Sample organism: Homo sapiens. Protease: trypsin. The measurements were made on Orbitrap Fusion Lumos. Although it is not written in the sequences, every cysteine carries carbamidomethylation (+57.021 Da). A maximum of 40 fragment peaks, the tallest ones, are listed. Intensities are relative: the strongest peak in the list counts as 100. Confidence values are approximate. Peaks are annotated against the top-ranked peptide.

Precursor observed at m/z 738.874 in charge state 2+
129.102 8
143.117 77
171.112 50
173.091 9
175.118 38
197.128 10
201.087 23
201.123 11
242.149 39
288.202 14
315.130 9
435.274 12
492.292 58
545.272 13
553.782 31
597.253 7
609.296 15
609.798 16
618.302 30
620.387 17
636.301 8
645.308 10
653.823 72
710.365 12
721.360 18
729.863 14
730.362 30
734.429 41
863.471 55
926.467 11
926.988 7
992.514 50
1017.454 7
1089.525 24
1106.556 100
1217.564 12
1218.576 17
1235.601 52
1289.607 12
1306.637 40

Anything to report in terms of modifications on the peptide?
No, nothing to report.

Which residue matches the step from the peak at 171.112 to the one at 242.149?
The separation is 71.037, consistent with alanine (A) at residue mass 71.037.

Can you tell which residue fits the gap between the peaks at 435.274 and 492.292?
Subtraction gives 57.018, which matches the residue mass of glycine (G) (57.021).

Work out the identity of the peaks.
y9 1106.556, a2 143.117, y11++ 653.823, y4 492.292, y7 863.471, y10 1235.601, b2 171.112, y8 992.514, y6 734.429, y11 1306.637, b3 242.149, y1 175.118, y9++ 553.782, y10++ 618.302, p-NH3++ 730.362, y9-NH3 1089.525, AE internal 201.087, y10-NH3 1218.576, y5 620.387, y10-H2O++ 13C 609.798, y10-H2O++ 609.296, p-H2O++ 729.863, y2 288.202, y9-NH3++ 545.272, y11-NH3 1289.607, y3 435.274, y12++ 710.365, y11-NH3++ 645.308, AE-CO internal 173.091, AEN internal 315.130, b6-NH3 597.253

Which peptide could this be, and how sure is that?
GLAENEENKGFLR 99%

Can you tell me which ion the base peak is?
The peak at m/z 1106.556 belongs to y9, i.e. the last 9 residues (NEENKGFLR), charge 1+.

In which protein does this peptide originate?
Membralin (TMEM259, Q4ZIN3), residues 272 to 284.

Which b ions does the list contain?
b2 and b3.

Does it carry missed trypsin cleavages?
Total missed: 1 (after K9).